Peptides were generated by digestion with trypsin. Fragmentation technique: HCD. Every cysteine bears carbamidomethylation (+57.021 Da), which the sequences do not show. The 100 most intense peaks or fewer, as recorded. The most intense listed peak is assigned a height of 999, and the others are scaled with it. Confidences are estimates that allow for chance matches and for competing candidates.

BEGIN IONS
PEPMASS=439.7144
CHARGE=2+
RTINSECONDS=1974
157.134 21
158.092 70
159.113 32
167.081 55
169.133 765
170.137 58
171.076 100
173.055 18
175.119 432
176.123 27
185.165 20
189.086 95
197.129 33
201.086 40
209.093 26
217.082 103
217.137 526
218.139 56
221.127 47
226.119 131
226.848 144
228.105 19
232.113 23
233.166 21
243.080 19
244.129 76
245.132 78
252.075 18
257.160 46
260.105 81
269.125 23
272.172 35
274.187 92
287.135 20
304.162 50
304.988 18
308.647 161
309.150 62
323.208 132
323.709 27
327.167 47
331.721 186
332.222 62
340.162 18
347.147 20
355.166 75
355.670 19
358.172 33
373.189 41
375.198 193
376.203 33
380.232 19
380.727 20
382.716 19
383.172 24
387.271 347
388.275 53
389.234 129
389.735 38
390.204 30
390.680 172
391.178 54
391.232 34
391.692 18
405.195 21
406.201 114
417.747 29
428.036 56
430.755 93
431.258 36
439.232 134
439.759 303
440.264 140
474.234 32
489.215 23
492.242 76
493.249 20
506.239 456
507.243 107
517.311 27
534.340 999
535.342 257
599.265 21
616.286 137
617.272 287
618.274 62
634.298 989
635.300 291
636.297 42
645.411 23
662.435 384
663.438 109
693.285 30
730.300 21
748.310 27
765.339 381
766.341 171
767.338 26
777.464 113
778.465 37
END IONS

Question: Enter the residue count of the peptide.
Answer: 7 amino acid residues.

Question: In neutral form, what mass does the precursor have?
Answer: The calculation (m/z − 1.00728) × 2 returns 877.414 Da.

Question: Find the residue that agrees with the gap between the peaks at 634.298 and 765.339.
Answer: Gap of 131.041 observed, consistent with residue mass 131.040 for methionine (M).

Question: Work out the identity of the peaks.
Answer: 175.12: y1 +R, 304.16: y2 +E, 375.20: y3 +A, 506.24: y4 +M, 634.30: y5 +Q, 765.34: y6 +M, 383.17: y6²⁺, 245.13: b2 +LM, 373.19: b3 +Q, 158.09: y1-NH3, 287.14: y2-NH3, 358.17: y3-NH3, 489.22: y4-NH3, 616.29: y5-H2O, 617.27: y5-NH3, 308.65: y5-H2O²⁺, 748.31: y6-NH3, 217.14: a2, 201.09: int. AE, 232.11: int. MQ-CO, 260.11: int. MQ, 176.12: y1 iso1, 218.14: a2 iso1, 309.15: y5-H2O²⁺ iso1, 376.20: y3 iso1, 507.24: y4 iso1, 618.27: y5-NH3 iso1, 635.30: y5 iso1, 766.34: y6 iso1, 767.34: y6 iso2

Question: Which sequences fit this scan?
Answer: LMQMAER
Probability: 0.99
Probably mixed in: TDKFIVR, 2+, precursor 439.76. Ions: 217.08: b2, 274.19: y2, 387.27: y3, 492.24: b4, 534.34: y4, 662.44: y5, 777.46: y6